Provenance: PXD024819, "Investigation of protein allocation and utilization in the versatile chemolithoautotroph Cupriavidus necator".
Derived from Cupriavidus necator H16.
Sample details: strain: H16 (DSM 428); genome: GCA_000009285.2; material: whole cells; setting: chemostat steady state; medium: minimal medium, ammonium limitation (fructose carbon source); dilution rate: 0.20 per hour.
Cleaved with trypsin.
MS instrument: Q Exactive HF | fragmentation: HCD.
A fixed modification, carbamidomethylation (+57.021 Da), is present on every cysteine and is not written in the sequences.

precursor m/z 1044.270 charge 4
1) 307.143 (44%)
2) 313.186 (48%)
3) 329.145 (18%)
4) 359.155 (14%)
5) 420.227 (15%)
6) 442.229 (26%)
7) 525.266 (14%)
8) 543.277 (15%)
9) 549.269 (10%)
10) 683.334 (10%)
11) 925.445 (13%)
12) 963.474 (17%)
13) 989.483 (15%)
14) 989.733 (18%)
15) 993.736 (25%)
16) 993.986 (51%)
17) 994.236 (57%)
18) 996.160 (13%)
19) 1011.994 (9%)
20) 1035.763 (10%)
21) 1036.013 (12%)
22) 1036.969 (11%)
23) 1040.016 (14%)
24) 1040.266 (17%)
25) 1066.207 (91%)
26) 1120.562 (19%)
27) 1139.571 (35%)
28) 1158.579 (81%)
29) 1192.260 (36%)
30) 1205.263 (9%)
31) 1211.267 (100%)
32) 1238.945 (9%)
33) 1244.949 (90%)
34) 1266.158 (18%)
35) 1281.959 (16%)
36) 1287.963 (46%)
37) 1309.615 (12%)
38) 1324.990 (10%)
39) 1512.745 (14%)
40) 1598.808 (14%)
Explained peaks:
307.143: y2
420.227: y3
549.269: y4
1036.969: y19^2+
1309.615: y24^2+
925.445: y25^3+
996.160: y27^3+
1598.808: y29^2+
1066.207: y29^3+
1120.562: y30^3+
1139.571: y31^3+
1158.579: y32^3+
1192.260: y33^3+
1211.267: y34^3+
1244.949: y35^3+
1287.963: y36^3+
313.186: b3
442.229: b4
543.277: b5
525.266: b5-H2O
683.334: b7-H2O
1040.016: p-NH3^4+
329.145: int AQE
359.155: int QET
1040.266: p-NH3^4+ isotope
Hits: {"IAQETGTGGYPIVIRPSFTLGGSGGGIAYNREEFEEICK": 0.90}
Modified residues: only the fixed ones
Matched intensity: 74%
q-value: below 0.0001
Species: Cupriavidus necator